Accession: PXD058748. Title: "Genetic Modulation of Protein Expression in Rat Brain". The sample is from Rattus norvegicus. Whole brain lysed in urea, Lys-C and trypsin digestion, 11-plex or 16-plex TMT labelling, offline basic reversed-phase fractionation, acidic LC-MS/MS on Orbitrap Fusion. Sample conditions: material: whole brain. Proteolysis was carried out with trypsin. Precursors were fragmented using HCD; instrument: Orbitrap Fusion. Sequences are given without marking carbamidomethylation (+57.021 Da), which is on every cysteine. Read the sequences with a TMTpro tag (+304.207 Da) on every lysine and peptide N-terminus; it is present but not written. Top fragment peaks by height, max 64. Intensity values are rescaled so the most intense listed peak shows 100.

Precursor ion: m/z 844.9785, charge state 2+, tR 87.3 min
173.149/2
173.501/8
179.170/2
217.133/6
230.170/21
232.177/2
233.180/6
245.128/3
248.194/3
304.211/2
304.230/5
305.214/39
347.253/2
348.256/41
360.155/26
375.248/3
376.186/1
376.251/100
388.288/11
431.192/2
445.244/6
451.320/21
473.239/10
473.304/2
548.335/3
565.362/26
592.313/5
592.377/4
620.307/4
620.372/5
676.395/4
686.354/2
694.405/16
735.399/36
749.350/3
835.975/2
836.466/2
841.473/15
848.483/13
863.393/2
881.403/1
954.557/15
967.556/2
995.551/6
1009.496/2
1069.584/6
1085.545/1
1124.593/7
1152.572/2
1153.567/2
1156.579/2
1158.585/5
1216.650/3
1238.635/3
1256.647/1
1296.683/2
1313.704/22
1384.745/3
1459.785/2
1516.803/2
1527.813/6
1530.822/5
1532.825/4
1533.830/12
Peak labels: y1 451.32, y2 565.36, y3 694.41, y4 841.47, y5 954.56, y6 1069.58, y7 1216.65, y8 1313.70, b1 376.25, b2 473.30, b3 620.37, b4 735.40, b5 848.48, b6 995.55, b7 1124.59, b8 1238.64, y2-NH3 548.34, y3-H2O 676.40, y8-NH3 1296.68, a1 348.26, a3 592.38, a6 967.56, precursor-H2O²⁺ 835.98, precursor-NH3²⁺ 836.47, internal PF-CO 217.13, internal PF 245.13, internal PFD 360.16, internal FDL 376.19, internal PFDL 473.24, internal PFDLF 620.31, internal PFDLFE 749.35, intact tag 305.21
Proposed peptide: APFDLFENK, very high
Molecular formula: C67[13C]14H123N13[15N]4O21
Calculated monoisotopic mass: 1687.9431 Da
Precursor mass error: -0.4 ppm
Backbone bonds with an ion: 8 of 8
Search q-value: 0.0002
Protein match: Heat shock protein HSP 90-beta (Hsp90ab1, P34058)
Protein positions: 339-347
Organism: Rattus norvegicus
Observed mass: 1687.942 Da
Stretches of unproven order: none